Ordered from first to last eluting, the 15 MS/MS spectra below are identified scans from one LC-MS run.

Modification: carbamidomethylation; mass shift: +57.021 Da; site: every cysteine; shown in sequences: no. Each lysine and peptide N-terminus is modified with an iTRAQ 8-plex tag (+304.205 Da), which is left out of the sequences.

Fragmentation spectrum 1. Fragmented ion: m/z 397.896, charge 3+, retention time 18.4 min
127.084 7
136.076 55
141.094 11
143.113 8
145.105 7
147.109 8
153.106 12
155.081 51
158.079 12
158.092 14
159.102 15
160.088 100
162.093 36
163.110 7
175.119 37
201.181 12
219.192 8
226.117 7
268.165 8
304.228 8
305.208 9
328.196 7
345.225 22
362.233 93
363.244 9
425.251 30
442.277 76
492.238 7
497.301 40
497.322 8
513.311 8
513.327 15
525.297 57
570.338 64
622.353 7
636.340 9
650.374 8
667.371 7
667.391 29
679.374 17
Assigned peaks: 136.076 imm. Y | 155.081 internal PG | 158.092 y1-NH3+ | 175.119 y1+ | 226.117 internal PGA | 268.165 internal PGL | 328.196 y3-NH3+ | 345.225 y3+ | 362.233 b1+ | 425.251 y4-NH3+ | 442.277 y4+ | 497.301 a2+ | 513.311 y5+ | 525.297 b2+ | 570.338 y6+ | 622.353 b3+ | 650.374 y7-NH3+ | 667.391 y7+ | 679.374 b4+
Candidate: GYPGAPGLR, secure

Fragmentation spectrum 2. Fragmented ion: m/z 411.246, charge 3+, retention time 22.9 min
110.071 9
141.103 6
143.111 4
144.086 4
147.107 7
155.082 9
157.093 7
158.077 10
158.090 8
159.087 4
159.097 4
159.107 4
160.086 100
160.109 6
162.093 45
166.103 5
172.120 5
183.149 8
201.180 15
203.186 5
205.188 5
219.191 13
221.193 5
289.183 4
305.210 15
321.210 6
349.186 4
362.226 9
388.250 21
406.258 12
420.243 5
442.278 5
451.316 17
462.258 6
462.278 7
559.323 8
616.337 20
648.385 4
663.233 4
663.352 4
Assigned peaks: 158.090 y1-NH3+ | 305.210 intact tag | 349.186 y3+ | 406.258 b1+ | 462.258 y4+ | 559.323 y5+ | 616.337 y6+
Candidate: TPLGPLSSR, probable

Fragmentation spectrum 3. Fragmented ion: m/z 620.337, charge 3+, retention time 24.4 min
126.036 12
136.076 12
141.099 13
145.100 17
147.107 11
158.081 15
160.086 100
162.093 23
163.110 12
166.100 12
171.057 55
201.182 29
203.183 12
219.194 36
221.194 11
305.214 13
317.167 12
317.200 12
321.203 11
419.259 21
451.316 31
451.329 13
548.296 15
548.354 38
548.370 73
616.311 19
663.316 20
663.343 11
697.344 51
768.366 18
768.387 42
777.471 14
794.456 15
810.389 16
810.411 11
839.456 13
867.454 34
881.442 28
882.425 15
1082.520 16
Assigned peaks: 305.214 intact tag | 451.316 y1+ | 548.296 b2+ | 663.316 b3+ | 794.456 y4+ | 810.389 b4+ | 881.442 b5+
Candidate: QDDFALASQQK, probable

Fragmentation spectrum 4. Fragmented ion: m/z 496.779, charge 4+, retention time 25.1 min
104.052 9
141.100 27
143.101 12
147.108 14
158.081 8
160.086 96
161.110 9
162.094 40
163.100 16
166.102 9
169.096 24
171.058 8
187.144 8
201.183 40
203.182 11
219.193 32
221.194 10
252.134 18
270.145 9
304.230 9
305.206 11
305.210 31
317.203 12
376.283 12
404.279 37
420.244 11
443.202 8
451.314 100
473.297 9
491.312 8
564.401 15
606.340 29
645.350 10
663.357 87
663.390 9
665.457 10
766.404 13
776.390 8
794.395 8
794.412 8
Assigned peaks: 104.052 imm. M | 141.100 internal AP-CO | 169.096 internal AP | 252.134 internal PAT-H2O | 270.145 internal PAT | 305.210 intact tag | 376.283 a1+ | 404.279 b1+ | 451.314 y1+ | 473.297 b2-H2O+ | 491.312 b2+ | 564.401 y2+ | 606.340 b3+ | 645.350 b4-H2O+ | 663.357 b4+ | 665.457 y3+ | 766.404 a5+ | 776.390 b5-H2O+ | 794.395 b5+
Candidate: VSDGMQASAPATLK, secure

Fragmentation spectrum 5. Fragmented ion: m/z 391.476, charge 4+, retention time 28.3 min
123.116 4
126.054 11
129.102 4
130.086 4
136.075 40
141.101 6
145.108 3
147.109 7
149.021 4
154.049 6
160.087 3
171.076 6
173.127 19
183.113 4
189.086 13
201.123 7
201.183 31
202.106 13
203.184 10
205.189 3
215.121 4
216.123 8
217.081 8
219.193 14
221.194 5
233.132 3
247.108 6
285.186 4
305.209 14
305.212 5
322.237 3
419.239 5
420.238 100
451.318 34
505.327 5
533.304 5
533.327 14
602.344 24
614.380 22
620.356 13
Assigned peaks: 136.075 imm. Y | 173.127 internal IS-CO | 183.113 internal IS-H2O | 189.086 internal SE-CO | 201.123 internal IS | 217.081 internal SE | 305.212 intact tag | 420.238 b1+ | 451.318 y1+ | 505.327 a2+ | 533.327 b2+ | 602.344 b3-H2O+ | 614.380 y2+ | 620.356 b3+
Candidate: DISLSEYK, secure

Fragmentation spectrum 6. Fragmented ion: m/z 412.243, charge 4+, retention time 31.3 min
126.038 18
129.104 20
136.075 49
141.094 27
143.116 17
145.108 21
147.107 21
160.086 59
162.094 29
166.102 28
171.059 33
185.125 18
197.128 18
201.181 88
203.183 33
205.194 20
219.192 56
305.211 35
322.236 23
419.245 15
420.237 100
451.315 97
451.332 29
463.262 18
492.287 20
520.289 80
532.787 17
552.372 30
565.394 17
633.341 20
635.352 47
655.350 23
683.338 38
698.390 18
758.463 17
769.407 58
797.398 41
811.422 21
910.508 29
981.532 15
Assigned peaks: 305.211 intact tag | 451.315 y1+ | 769.407 b4+
Candidate: TSFEIAELK, probable

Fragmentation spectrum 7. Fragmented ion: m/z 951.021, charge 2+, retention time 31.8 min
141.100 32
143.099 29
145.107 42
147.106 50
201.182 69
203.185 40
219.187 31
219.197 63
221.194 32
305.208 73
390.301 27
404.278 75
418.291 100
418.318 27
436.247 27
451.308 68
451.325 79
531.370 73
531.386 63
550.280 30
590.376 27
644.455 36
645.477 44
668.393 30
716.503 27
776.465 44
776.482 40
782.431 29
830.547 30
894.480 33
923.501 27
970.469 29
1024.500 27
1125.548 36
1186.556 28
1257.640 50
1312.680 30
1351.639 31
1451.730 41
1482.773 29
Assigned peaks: 305.208 intact tag | 436.247 b1+ | 451.308 y1+ | 776.482 y4+ | 1024.500 b6+ | 1125.548 b7+ | 1351.639 b9+
Candidate: MNTLEMTPEVK, probable

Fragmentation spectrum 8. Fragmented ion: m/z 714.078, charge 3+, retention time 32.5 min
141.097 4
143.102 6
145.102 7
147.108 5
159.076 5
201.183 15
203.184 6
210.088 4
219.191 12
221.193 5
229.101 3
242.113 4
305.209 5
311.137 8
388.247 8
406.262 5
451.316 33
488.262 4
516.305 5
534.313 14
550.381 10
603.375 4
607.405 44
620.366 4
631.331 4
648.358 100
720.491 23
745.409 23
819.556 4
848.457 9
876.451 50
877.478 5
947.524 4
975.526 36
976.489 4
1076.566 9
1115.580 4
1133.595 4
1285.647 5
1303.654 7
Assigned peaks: 159.076 internal TG | 229.101 internal PM | 305.209 intact tag | 406.262 b1+ | 451.316 y1+ | 516.305 b2-H2O+ | 534.313 b2+ | 550.381 y2+ | 607.405 y3+ | 620.366 a3+ | 631.331 b3-NH3+ | 648.358 b3+ | 720.491 y4+ | 745.409 b4+ | 819.556 y5+ | 848.457 a5+ | 876.451 b5+ | 947.524 a6+ | 975.526 b6+ | 1076.566 b7+ | 1115.580 b8-H2O+ | 1133.595 b8+ | 1303.654 b10-H2O+
Candidate: TQNPMVTGTSVLGVK, secure

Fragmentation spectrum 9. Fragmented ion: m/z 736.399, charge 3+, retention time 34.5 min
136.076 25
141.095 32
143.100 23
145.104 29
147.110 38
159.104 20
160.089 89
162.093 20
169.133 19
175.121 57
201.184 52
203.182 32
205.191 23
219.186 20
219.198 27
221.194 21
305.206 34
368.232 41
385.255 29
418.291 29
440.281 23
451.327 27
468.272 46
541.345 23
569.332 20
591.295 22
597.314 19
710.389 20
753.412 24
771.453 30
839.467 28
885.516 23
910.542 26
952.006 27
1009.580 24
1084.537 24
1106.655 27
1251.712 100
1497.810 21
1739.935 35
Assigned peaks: 136.076 imm. Y | 175.121 y1+ | 368.232 y3-NH3+ | 385.255 y3+ | 440.281 a1+ | 468.272 b1+ | 569.332 a2+ | 597.314 b2+ | 710.389 b3+ | 753.412 y7-H2O+ | 1009.580 y9-NH3+ | 1084.537 b7+ | 1251.712 y12+ | 1497.810 y14+ | 1739.935 y16+
Candidate: YEIMDGAPVRGESIPIR, probable

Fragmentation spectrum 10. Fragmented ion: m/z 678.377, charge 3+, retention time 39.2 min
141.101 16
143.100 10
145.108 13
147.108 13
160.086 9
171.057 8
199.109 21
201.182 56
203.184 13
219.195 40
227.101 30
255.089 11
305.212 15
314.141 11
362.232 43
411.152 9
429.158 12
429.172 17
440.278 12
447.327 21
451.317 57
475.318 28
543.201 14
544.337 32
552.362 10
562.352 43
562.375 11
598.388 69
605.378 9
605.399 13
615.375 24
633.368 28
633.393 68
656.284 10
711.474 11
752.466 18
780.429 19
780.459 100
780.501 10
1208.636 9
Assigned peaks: 199.109 internal PE-CO | 227.101 internal PE | 305.212 intact tag | 362.232 b1+ | 447.327 a2+ | 451.317 y1+ | 475.318 b2+ | 544.337 b3-H2O+ | 562.352 b3+ | 598.388 y2+ | 615.375 b4-H2O+ | 633.393 b4+ | 711.474 y3+ | 752.466 a5+ | 780.459 b5+
Candidate: GISAFPESDNLFK, secure

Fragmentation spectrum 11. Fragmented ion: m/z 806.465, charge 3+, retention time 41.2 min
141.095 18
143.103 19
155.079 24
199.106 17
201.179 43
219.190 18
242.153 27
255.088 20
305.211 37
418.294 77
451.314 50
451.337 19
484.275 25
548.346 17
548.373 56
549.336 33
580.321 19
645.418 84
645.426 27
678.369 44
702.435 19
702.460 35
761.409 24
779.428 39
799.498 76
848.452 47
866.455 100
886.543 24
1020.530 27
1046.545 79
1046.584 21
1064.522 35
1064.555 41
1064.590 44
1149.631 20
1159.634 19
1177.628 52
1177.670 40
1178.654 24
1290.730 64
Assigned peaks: 199.106 internal PT | 305.211 intact tag | 418.294 b1+ | 451.314 y1+ | 548.373 y2+ | 549.336 b2+ | 645.426 y3+ | 678.369 b3+ | 702.435 y4+ | 761.409 b4-H2O+ | 779.428 b4+ | 799.498 y5+ | 848.452 b5-H2O+ | 866.455 b5+ | 886.543 y6+ | 1046.545 b7-H2O+ | 1064.555 b7+ | 1159.634 b8-H2O+ | 1177.628 b8+ | 1290.730 b9+
Candidate: IMETSPTLLQISPGPPK, secure

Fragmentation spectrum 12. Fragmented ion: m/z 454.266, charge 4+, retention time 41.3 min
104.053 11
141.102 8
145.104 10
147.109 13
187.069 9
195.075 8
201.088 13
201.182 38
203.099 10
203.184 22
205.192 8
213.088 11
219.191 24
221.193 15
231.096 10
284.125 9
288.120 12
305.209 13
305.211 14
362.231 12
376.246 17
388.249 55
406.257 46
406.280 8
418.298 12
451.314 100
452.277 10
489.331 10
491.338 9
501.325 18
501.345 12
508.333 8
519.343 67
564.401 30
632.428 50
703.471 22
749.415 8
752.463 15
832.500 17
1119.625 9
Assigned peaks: 104.053 imm. M | 201.088 internal AE | 213.088 internal ET-H2O | 231.096 internal ET | 288.120 internal TEG | 305.211 intact tag | 406.257 b1+ | 451.314 y1+ | 501.325 b2-H2O+ | 519.343 b2+ | 564.401 y2+ | 632.428 b3+ | 703.471 b4+ | 752.463 y4+ | 832.500 b5+ | 1119.625 b8+
Candidate: TILAETEGMLK, secure

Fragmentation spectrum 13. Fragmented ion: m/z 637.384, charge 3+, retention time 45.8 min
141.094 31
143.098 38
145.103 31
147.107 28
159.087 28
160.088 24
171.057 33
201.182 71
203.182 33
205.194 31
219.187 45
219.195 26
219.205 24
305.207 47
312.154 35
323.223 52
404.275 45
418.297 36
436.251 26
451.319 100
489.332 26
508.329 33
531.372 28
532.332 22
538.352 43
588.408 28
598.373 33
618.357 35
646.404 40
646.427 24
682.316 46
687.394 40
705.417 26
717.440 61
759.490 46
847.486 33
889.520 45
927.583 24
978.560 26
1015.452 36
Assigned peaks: 418.297 b1+ | 451.319 y1+ | 538.352 y2+ | 847.486 b5+
Candidate: LLNSDLGELISK, probable

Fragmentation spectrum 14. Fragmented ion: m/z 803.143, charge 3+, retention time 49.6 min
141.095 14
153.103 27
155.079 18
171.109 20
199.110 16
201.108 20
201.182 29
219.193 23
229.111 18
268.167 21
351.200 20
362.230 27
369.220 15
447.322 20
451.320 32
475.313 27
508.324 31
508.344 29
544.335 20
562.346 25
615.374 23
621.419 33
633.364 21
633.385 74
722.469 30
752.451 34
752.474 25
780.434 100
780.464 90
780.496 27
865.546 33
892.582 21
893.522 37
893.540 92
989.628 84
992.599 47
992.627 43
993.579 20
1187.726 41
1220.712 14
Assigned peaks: 268.167 internal PGL | 362.230 b1+ | 447.322 a2+ | 451.320 y1+ | 475.313 b2+ | 508.344 y2+ | 544.335 b3-H2O+ | 562.346 b3+ | 615.374 b4-H2O+ | 621.419 y3+ | 633.385 b4+ | 722.469 y4+ | 780.464 b5+ | 865.546 a6+ | 892.582 y6+ | 893.540 b6+ | 989.628 y7+ | 992.599 b7+ | 1187.726 y9+ | 1220.712 b9+
Candidate: GISAFLVPMPTPGLTLGK, secure

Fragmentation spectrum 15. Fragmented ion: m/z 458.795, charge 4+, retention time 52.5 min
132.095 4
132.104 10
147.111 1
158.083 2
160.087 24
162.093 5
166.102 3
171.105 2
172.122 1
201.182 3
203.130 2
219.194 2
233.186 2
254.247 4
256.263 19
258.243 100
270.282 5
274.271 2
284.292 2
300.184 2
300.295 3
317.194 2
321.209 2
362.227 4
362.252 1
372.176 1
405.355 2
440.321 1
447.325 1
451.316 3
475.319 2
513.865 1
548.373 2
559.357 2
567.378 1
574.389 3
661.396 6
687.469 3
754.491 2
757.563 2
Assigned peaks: 362.227 b1+ | 447.325 a2+ | 451.316 y1+ | 475.319 b2+ | 548.373 y2+ | 574.389 b3+ | 687.469 b4+
Candidate: GIVLLEELLPK, probable

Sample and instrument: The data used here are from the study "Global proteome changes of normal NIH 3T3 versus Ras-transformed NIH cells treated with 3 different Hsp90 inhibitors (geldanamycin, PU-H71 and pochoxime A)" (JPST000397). The sample was obtained from Mus musculus. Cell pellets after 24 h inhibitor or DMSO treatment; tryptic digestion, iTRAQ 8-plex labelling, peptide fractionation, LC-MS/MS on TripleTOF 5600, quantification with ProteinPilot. Sample details: material: cultured fibroblast cells; time: 24 h treatment; medium: DMEM with 10% fetal bovine serum; mixed in run: normal NIH-3T3 and Ras-transformed NIH-3T3 cells treated with vehicle (DMSO), geldanamycin, PU-H71 or pochoxime A. Peptides were produced with trypsin as the protease. Measurements were performed with TripleTOF 5600 as the instrument.